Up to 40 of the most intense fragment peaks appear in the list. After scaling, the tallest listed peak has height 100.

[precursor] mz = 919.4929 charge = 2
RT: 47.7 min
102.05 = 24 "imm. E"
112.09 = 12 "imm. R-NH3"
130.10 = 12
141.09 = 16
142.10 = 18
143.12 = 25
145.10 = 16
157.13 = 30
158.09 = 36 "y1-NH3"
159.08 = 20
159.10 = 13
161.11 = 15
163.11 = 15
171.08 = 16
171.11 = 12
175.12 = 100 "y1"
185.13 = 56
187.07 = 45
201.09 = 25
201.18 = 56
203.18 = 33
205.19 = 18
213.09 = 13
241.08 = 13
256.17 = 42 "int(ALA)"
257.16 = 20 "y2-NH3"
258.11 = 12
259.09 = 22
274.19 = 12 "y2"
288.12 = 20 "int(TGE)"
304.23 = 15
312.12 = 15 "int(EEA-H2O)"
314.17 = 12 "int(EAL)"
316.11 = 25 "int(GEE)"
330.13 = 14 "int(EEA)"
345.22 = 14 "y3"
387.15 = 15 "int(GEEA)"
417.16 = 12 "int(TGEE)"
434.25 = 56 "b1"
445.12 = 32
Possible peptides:
#1 [+304.2054]-ETSSTGEEALALAVR: high, 90%
Monoisotopic mass: 1836.9736 Da
Precursor error: -1.3 ppm
Intensity explained: 44%
Measured neutral mass: 1836.971 Da

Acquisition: Species of origin: Rattus rattus. Experimental condition: material: INS-1E insulinoma cells; strain: INS-1E. Enzymatic digestion was performed using trypsin. The measurements used LTQ Orbitrap Velos as the mass spectrometer and HCD for fragmentation.